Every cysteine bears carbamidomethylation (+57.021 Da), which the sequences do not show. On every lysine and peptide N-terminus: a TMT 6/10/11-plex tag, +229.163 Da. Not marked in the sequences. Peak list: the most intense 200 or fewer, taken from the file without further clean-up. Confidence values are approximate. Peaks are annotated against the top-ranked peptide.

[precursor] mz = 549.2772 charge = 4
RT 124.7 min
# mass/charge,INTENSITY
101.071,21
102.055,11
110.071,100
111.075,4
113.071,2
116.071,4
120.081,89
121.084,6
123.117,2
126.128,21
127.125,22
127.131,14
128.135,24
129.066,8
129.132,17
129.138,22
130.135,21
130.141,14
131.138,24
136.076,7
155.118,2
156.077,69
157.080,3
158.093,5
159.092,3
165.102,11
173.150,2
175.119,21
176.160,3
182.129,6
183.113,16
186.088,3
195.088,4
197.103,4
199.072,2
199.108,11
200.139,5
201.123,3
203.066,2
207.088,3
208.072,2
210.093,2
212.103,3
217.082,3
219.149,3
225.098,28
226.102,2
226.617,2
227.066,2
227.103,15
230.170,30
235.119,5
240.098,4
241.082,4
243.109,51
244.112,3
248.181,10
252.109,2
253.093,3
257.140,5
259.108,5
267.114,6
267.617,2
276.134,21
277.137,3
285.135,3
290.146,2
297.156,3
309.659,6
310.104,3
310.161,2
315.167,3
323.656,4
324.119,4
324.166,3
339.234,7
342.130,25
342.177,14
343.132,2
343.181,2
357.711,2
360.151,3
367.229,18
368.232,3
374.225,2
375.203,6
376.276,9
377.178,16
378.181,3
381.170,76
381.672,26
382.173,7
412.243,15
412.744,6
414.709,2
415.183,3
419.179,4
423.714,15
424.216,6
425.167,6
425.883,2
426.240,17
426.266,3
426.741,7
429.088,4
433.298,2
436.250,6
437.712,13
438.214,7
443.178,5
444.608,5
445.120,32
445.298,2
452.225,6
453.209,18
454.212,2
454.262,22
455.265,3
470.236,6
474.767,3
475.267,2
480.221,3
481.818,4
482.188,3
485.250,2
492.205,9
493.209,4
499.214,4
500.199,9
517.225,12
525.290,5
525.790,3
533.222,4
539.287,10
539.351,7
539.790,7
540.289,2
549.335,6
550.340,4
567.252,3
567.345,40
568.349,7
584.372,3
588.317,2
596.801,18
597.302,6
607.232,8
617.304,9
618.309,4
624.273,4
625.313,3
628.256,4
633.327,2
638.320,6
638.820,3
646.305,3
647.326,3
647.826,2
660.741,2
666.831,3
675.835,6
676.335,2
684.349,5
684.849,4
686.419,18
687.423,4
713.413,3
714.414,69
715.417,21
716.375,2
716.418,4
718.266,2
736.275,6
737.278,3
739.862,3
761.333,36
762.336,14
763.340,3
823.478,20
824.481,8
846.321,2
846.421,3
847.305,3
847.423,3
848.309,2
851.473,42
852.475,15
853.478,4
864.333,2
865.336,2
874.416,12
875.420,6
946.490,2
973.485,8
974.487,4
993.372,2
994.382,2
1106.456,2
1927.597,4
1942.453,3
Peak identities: 156.077 (y1 +H) | 243.109 (y2 +S) | 342.177 (y3 +V) | 470.236 (y4 +Q) | 617.304 (y5 +F) | 716.375 (y6 +V) | 367.229 (b1 +H) | 454.262 (b2 +S) | 567.345 (b3 +L) | 714.414 (b4 +F) | 357.711 (b4^2) | 851.473 (b5 +H) | 426.240 (b5^2) | 474.767 (b6^2 +P) | 539.287 (b7^2 +E) | 596.801 (b8^2 +D) | 647.326 (b9^2 +T) | 675.835 (b10^2 +G) | 739.862 (b11^2 +Q) | 225.098 (y2-H2O) | 324.166 (y3-H2O) | 452.225 (y4-H2O) | 453.209 (y4-NH3) | 226.617 (y4-H2O^2) | 436.250 (b2-H2O) | 638.320 (b9-H2O^2) | 666.831 (b10-H2O^2) | 339.234 (a1) | 426.266 (a2) | 539.351 (a3) | 686.419 (a4) | 823.478 (a5) | 158.093 (GQ-CO internal) | 183.113 (SL-H2O internal) | 186.088 (GQ internal) | 199.072 (DT-H2O internal) | 199.108 (PE-CO internal) | 201.123 (SL internal) | 217.082 (DT internal) | 227.103 (PE internal) | 235.119 (HP internal) | 257.140 (FH-CO internal) | 276.134 (FQ internal) | 285.135 (FH internal) | 297.156 (QVS-H2O internal) | 315.167 (QVS internal) | 324.119 (PED-H2O internal) | 342.130 (PED internal) | 375.203 (QVF internal) | 443.178 (PEDT internal) | 485.250 (SLFH internal) | 500.199 (PEDTG internal) | 628.256 (PEDTGQ internal) | 101.071 (imm(Q)) | 102.055 (imm(E)) | 110.071 (imm(H)) | 120.081 (imm(F)) | 230.170 (cleaved tag) | 126.128 (reporter ion) | 127.125 (reporter ion) | 127.131 (reporter ion) | 128.135 (reporter ion) | 129.132 (reporter ion) | 129.138 (reporter ion) | 130.135 (reporter ion) | 130.141 (reporter ion) | 131.138 (reporter ion) | 111.075 (imm(H) M+1) | 121.084 (imm(F) M+1) | 157.080 (y1 M+1) | 226.102 (y2-H2O M+1) | 244.112 (y2 M+1) | 277.137 (FQ internal M+1) | 343.132 (PED internal M+1) | 343.181 (y3 M+1) | 368.232 (b1 M+1) | 426.741 (b5^2 M+1) | 454.212 (y4-NH3 M+1) | 455.265 (b2 M+1) | 475.267 (b6^2 M+1) | 539.790 (b7^2 M+1) | 540.289 (b7^2 M+2) | 568.349 (b3 M+1) | 597.302 (b8^2 M+1) | 618.309 (y5 M+1) | 638.820 (b9-H2O^2 M+1) | 647.826 (b9^2 M+1) | 676.335 (b10^2 M+1) | 687.423 (a4 M+1) | 715.417 (b4 M+1) | 716.418 (b4 M+2) | 824.481 (a5 M+1) | 852.475 (b5 M+1) | 853.478 (b5 M+2)
Likeliest peptide: HSLFHPEDTGQVFQVSH
Estimated probability: 0.99
Lower-ranked matches: nothing close
Precursor mass error: -0.4 ppm
Explained intensity: 66%
Bond coverage: 16 of 16
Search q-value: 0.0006
Neutral mass: 2193.080 Da

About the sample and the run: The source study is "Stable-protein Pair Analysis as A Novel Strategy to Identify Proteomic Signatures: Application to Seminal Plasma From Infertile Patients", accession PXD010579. Sample species: Homo sapiens. Sample details: material: seminal plasma. The digesting enzyme was trypsin. MS/MS on LTQ Orbitrap Velos, fragmentation by HCD.